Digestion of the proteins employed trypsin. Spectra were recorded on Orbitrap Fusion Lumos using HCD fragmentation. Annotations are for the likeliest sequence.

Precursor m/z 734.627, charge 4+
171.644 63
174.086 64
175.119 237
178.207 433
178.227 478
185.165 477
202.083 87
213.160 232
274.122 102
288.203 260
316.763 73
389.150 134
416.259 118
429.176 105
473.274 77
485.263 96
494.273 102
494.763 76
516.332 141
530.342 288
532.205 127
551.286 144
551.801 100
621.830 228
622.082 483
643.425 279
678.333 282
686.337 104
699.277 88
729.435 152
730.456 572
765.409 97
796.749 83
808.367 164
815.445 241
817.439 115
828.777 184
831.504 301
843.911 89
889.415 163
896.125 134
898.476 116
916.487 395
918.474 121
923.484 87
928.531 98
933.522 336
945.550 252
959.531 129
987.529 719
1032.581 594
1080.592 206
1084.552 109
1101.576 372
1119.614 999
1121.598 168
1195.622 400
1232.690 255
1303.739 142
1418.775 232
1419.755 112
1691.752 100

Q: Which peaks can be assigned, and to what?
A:
y1+	175.119
y2+	288.203
y3+	530.342
y4+	643.425
y5+	730.456
y6+	831.504
y6++	416.259
y7+	945.550
y7++	473.274
y8+	1032.581
y9+	1119.614
y10+	1232.690
y11+	1303.739
y12+	1418.775
b2+	213.160
b4+	516.332
b7+	815.445
b8+	916.487
b9+	987.529
b9++	494.273
b10+	1101.576
b10++	551.286
y7-NH3+	928.531
y9-NH3++	551.801
y13-NH3++	765.409
b8-H2O+	898.476
b9-H2O++	485.263
b10-NH3+	1084.552
b13-H2O++	686.337
b15-NH3++	808.367
a2+	185.165
a9+	959.531
int(NS-CO)	174.086
int(NS)	202.083
int(NQDA)	429.176

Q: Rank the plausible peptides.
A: VLFRPSDTANSSNQDALSSNTSLK(gg)LR
Confidence: confident, 99%

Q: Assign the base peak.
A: The ion y9+ accounts for m/z 1119.614: the last 9 residues (SSNTSLKLR), charge 1+.

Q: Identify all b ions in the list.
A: b2, b4, b7, b8, b9 and b10.